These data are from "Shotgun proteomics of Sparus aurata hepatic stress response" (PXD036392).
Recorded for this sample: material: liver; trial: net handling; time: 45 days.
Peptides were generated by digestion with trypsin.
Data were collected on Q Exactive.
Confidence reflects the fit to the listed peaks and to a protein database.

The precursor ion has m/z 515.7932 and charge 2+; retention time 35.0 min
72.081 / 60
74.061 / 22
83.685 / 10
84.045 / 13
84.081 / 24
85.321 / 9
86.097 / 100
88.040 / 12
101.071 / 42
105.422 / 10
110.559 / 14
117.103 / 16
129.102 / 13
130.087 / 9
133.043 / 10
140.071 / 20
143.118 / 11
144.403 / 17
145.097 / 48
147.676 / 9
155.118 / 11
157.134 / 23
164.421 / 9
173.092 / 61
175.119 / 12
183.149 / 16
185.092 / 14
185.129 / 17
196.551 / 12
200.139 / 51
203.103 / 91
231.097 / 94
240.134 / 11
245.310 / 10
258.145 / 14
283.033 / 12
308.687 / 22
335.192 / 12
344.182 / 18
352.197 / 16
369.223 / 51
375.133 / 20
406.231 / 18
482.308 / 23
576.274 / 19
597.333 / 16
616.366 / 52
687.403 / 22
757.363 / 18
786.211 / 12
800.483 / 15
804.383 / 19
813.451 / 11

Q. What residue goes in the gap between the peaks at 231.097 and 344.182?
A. The gap equals 113.085 and corresponds to leucine or isoleucine (L/I), which has a residue mass of 113.084.

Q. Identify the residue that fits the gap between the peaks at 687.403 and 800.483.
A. Peak-to-peak difference 113.080; matches leucine or isoleucine (L/I), residue mass 113.084.

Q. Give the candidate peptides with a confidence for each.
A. TEIAPIATSK, 0.99

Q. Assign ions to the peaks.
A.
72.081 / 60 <none>
74.061 / 22 <a1>
83.685 / 10 <none>
84.045 / 13 <imm. E-H2O>
84.081 / 24 <imm. K-NH3>
85.321 / 9 <none>
86.097 / 100 <imm. L/I>
88.040 / 12 <none>
101.071 / 42 <none>
105.422 / 10 <none>
110.559 / 14 <none>
117.103 / 16 <none>
129.102 / 13 <y1-H2O>
130.087 / 9 <y1-NH3>
133.043 / 10 <none>
140.071 / 20 <none>
143.118 / 11 <none>
144.403 / 17 <none>
145.097 / 48 <none>
147.676 / 9 <none>
155.118 / 11 <none>
157.134 / 23 <none>
164.421 / 9 <none>
173.092 / 61 <none>
175.119 / 12 <none>
183.149 / 16 <none>
185.092 / 14 <none>
185.129 / 17 <none>
196.551 / 12 <none>
200.139 / 51 <none>
203.103 / 91 <a2>
231.097 / 94 <b2>
240.134 / 11 <none>
245.310 / 10 <none>
258.145 / 14 <none>
283.033 / 12 <none>
308.687 / 22 <y6²⁺>
335.192 / 12 <y3>
344.182 / 18 <b3>
352.197 / 16 <none>
369.223 / 51 <none>
375.133 / 20 <none>
406.231 / 18 <y4>
482.308 / 23 <none>
576.274 / 19 <none>
597.333 / 16 <none>
616.366 / 52 <y6>
687.403 / 22 <y7>
757.363 / 18 <none>
786.211 / 12 <none>
800.483 / 15 <y8>
804.383 / 19 <none>
813.451 / 11 <none>
Another precursor seems to contribute: TAVC[+57.0215]DIPPR/2 at m/z 514.76, with b2 at 173.092, y1 at 175.119, y3 at 369.223, y4 at 482.308, y5 at 597.333, y6 at 757.363